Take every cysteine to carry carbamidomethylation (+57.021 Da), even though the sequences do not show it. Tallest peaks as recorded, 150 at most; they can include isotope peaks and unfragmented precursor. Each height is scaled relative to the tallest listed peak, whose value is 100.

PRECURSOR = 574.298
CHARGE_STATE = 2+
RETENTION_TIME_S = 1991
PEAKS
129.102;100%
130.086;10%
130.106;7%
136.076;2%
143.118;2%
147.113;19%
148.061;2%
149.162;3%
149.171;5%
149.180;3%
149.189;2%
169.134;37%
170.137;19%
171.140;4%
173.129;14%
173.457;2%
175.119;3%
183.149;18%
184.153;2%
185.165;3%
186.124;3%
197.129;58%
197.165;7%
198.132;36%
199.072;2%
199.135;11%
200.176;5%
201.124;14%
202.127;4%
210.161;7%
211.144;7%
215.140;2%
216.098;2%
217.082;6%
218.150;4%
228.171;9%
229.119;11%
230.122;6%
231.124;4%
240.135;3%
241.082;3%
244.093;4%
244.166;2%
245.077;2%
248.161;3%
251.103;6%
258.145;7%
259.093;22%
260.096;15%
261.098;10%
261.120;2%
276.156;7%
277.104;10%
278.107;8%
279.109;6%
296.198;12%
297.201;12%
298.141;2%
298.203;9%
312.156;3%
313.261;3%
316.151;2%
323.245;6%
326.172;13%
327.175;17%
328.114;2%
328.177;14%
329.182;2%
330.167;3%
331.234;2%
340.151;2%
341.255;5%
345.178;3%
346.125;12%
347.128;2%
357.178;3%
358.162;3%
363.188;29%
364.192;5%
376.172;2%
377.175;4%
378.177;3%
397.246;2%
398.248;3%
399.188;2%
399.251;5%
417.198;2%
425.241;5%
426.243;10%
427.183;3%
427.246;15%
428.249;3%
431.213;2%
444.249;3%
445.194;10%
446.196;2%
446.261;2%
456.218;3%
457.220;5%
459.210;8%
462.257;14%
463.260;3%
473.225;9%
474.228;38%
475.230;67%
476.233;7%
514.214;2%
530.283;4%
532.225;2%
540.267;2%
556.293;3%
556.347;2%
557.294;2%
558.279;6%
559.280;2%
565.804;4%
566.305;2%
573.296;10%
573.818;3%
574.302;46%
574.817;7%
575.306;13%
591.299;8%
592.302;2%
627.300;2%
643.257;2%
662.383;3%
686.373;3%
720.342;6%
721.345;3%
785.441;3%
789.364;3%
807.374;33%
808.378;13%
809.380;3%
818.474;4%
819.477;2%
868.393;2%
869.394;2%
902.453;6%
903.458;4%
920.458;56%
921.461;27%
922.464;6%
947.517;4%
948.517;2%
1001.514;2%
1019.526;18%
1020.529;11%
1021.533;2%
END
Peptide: QVISEEVSEK (99%)
Mods: none
Elemental formula: C48H82N12O20
Theoretical neutral mass: 1146.5768 Da
Share of listed intensity explained: 36%
Backbone bonds with an ion: 9 of 9
Source protein: Penicillin-binding protein (PSR69_06230, A0AAX3M870)
Residues whose order the peaks leave open: none
Peak assignments:
y1-H2O 129.102
y1-NH3 130.086
y1-H2O M+1 130.106
y1 147.113
y2-H2O 258.145
y2 276.156
internal EVS-H2O 298.141
internal ISE-H2O 312.156
internal EVS 316.151
internal SEE-H2O 328.114
internal ISE 330.167
internal EEV-H2O 340.151
y3-H2O 345.178
internal SEE 346.125
internal SEE M+1 347.128
internal EEV 358.162
y3 363.188
y3 M+1 364.192
y4-H2O 444.249
internal SEEV 445.194
internal SEEV M+1 446.196
internal ISEE 459.210
y4 462.257
y4 M+1 463.260
b5-NH3 540.267
y5 591.299
y5 M+1 592.302
y6 720.342
y6 M+1 721.345
y7-H2O 789.364
y7 807.374
y7 M+1 808.378
y7 M+2 809.380
y8-H2O 902.453
y8-H2O M+1 903.458
y8 920.458
y8 M+1 921.461
y8 M+2 922.464
y9-H2O 1001.514
y9 1019.526
y9 M+1 1020.529
y9 M+2 1021.533

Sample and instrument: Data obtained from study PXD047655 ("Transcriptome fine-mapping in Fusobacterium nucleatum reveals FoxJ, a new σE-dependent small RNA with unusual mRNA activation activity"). This one is from Fusobacterium nucleatum subsp. nucleatum ATCC 23726. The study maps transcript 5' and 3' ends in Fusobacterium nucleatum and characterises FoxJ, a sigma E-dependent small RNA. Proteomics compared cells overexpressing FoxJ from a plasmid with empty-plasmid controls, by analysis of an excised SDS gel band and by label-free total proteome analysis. Sample conditions: strain: ATCC 23726; material: cells; genome: NZ_CP028109.1. The digestion used trypsin. Run on Orbitrap Fusion, fragmented with HCD.